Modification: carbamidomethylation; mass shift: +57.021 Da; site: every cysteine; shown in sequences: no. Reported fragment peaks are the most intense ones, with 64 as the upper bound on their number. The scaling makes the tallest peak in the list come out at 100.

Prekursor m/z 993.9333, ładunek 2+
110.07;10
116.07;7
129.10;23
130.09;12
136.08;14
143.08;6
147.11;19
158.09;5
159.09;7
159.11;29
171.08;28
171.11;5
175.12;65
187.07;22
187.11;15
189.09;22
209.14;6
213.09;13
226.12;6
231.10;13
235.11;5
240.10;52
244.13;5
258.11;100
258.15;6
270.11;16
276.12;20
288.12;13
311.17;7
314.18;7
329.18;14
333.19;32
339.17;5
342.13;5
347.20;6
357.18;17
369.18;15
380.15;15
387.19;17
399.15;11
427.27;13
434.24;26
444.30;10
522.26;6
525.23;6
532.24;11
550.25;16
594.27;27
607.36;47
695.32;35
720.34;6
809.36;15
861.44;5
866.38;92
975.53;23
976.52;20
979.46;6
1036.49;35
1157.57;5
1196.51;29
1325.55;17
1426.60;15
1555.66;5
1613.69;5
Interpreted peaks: 147.11 = y1; 333.19 = y2; 434.24 = y3; 594.27 = y4; 695.32 = y5; 809.36 = y6; 866.38 = y7; 979.46 = y8; 1036.49 = y9; 1196.51 = y10; 1325.55 = y11; 1426.60 = y12; 1555.66 = y13; 189.09 = b2; 276.12 = b3; 129.10 = y1-H2O; 130.09 = y1-NH3; 171.08 = b2-H2O; 258.11 = b3-H2O; 357.18 = b4-H2O; 159.11 = SV-CO internal; 171.11 = GI internal; 187.07 = GE internal; 187.11 = SV internal; 213.09 = ET-H2O internal; 226.12 = SVG-H2O internal; 231.10 = ET internal; 244.13 = SVG internal; 270.11 = GET-H2O internal; 288.12 = GET internal; 159.09 = imm(W)
Matches:
- STSVGETECGIGNTCTWK, probability 0.99
Precursor error: +3.1 ppm
Intensity explained: 61%
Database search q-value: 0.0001
Protein match: Protein transport protein sec23 (sec23-1, Q9C284)
Protein positions: 434-451
Organism: Neurospora crassa

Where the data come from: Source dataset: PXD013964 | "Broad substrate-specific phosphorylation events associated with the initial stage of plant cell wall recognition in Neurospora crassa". The sample under study is from Neurospora crassa. Sample details: strain: FGSC 2489; genotype: wild type; medium: Vogel's salts, pre-grown on 2% sucrose; treatment: glucomannodextrins; dose: 2 mM; time: 2 minute. Cleaved with trypsin. Recorded on Q Exactive.